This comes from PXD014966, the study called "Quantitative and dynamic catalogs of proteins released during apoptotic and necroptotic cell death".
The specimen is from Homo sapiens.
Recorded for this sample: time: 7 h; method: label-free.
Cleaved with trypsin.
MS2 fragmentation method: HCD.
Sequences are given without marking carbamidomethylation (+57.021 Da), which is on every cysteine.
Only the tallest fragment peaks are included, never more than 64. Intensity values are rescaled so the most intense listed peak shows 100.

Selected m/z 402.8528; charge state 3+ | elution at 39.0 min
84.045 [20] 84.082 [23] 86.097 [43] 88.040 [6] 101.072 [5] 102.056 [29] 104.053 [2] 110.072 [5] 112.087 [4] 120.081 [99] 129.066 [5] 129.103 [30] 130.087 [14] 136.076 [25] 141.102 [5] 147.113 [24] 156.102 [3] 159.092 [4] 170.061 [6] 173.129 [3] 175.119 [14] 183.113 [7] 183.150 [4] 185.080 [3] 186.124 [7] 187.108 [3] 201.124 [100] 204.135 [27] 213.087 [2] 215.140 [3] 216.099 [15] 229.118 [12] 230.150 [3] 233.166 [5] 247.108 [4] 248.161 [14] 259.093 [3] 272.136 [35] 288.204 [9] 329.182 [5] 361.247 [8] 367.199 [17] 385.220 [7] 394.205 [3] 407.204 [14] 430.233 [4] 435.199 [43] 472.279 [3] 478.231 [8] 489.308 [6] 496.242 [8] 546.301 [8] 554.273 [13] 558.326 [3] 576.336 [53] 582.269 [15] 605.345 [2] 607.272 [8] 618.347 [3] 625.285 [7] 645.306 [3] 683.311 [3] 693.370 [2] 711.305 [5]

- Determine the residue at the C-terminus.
  Lysine, symbol K.

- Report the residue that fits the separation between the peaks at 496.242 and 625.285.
  A gap of 129.043 fits glutamate (E), residue mass 129.043.

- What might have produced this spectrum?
  #1 RDYFEEYGK, very strong

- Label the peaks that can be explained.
  147.113 -> y1+ +K; 204.135 -> y2+ +G; 367.199 -> y3+ +Y; 496.242 -> y4+ +E; 625.285 -> y5+ +E; 272.136 -> b2+ +RD; 435.199 -> b3+ +Y; 582.269 -> b4+ +F; 129.103 -> y1-H2O+; 130.087 -> y1-NH3+; 186.124 -> y2-H2O+; 187.108 -> y2-NH3+; 478.231 -> y4-H2O+; 607.272 -> y5-H2O+; 407.204 -> a3+; 554.273 -> a4+; 259.093 -> int EE; 84.045 -> immonium E-H2O; 84.082 -> immonium K-NH3; 88.040 -> immonium D; 102.056 -> immonium E; 112.087 -> immonium R-NH3; 120.081 -> immonium F; 136.076 -> immonium Y

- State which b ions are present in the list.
  b2, b3 and b4.

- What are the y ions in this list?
  y1, y2, y3, y4 and y5.

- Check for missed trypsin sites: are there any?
  n = 1; after R1.

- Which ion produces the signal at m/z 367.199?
  The annotation at m/z 367.199 is y3+, which stands for the last 3 residues (YGK), charge 1+.